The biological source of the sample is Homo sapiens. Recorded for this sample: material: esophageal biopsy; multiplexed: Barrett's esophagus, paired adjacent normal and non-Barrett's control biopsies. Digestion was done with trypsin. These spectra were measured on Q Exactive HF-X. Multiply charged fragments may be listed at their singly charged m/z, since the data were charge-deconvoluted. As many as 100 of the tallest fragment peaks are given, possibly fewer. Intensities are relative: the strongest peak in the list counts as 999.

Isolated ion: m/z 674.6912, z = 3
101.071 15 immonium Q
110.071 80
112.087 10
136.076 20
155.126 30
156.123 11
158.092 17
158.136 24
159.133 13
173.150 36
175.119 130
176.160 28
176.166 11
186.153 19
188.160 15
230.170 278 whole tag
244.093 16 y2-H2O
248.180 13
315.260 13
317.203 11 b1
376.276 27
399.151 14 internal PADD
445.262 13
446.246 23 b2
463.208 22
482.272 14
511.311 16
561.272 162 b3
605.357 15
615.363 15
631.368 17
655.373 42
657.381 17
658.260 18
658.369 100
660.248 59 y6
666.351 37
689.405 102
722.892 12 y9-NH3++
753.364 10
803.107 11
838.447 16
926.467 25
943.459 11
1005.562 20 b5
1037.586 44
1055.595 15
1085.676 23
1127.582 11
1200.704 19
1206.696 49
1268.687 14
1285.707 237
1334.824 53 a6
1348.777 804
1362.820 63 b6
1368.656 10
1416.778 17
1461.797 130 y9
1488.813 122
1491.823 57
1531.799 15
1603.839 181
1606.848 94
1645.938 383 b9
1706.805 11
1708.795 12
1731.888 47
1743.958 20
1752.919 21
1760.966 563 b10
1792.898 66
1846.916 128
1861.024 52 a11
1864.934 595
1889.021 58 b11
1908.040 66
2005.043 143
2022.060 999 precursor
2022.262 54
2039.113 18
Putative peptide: [TMT6plex]-SEDSK[TMT6plex]K[TMT6plex]PADDQD (confidence 99%)
PTMs: a TMT 6/10/11-plex tag on the N-terminus, a TMT 6/10/11-plex tag on K5 and a TMT 6/10/11-plex tag on K6 | Mass error: -0.2 ppm | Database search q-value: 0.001 | Protein match: Calpastatin (CAST, P20810) | Taxon: Homo sapiens